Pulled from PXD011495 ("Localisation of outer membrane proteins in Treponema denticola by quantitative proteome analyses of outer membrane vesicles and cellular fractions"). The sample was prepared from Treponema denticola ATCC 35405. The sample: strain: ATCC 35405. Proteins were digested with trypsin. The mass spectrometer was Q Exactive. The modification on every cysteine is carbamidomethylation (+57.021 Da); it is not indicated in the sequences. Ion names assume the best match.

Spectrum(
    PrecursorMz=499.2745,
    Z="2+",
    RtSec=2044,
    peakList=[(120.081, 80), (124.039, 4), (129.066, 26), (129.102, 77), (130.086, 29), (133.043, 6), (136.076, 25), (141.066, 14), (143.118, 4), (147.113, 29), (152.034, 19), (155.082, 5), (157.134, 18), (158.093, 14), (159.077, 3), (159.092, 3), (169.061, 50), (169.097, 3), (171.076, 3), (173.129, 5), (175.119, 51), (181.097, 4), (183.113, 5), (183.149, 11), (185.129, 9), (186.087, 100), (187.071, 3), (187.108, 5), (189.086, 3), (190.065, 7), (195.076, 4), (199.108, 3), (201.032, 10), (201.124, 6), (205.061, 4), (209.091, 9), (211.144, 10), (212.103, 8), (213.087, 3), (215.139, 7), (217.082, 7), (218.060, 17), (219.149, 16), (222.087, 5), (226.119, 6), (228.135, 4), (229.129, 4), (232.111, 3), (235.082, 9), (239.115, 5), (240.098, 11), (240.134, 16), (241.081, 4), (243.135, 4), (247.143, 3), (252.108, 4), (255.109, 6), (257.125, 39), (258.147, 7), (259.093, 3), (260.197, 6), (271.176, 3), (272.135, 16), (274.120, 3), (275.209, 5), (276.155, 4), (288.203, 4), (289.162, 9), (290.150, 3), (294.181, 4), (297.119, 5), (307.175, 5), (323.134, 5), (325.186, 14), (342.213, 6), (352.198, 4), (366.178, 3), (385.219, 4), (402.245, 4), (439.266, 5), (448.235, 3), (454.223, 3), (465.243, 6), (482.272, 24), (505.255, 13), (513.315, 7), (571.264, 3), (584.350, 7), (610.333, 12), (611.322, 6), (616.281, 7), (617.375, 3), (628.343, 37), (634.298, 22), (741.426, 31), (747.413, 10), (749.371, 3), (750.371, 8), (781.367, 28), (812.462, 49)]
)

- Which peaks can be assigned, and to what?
  a(2) = 158.09; b(2)-NH3 = 169.06; y(1) = 175.12; b(2) = 186.09; a(3) = 229.13; b(3)-H2O = 239.12; b(3)-NH3 = 240.10; b(3) = 257.13; y(2)-NH3 = 272.14; y(2) = 289.16; int. PLN = 325.19; b(4)-H2O = 352.20; y(3)-NH3 = 385.22; y(3) = 402.25; y(4)-NH3 = 482.27; y(5)-H2O = 610.33; y(5) = 628.34; y(6) = 741.43; y(7) = 812.46

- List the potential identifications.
  GQAIEPLNR
Confidence in the match: 0.99

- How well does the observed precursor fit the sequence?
  From the calculated m/z, 499.2749, an error of -0.8 ppm follows.

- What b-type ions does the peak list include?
  b2 and b3.

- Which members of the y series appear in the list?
  y1, y2, y3, y5, y6 and y7.